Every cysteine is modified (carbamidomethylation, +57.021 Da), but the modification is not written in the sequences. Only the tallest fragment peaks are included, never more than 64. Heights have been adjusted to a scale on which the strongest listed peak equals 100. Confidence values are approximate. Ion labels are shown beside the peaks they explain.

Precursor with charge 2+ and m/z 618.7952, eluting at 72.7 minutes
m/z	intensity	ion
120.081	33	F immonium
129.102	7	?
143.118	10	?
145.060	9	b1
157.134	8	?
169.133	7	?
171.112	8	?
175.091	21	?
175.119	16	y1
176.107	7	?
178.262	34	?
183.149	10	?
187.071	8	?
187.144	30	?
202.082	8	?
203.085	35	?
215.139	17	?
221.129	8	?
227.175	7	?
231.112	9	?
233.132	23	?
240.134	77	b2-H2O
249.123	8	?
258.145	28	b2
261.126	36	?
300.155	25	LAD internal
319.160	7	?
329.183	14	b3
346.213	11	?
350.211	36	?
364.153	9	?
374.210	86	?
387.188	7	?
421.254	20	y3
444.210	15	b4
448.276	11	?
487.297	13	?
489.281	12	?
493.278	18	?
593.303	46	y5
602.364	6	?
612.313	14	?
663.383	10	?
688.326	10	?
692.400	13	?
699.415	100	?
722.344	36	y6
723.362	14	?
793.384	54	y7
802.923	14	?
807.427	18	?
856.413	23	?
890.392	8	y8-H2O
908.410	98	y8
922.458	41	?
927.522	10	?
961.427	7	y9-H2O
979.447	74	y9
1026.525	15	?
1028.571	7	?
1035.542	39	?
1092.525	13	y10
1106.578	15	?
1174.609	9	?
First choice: (+43.01)-TLADAEGDVFR (confidence 90%)
Modified residues: carbamylation on the N-terminus; Theoretical neutral mass: 1235.5782 Da; Explained intensity: 40%; Cleavages seen: 8 of 10; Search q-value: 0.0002; Protein: Methylmalonate-semialdehyde/malonate-semialdehyde dehydrogenase [acylating], mitochondrial (Aldh6a1, Q9EQ20); Organism: Mus musculus; Residues whose order the peaks leave open: G7-D8, V9-F10

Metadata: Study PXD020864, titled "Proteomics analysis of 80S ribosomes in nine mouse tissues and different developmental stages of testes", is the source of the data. Species sampled: Mus musculus. Sample conditions: material: kidney; time: adult; extract: 80S ribosome (monosome) proteins. Proteins were subjected to digestion with trypsin. Precursors were fragmented using HCD; instrument: Orbitrap Fusion Lumos.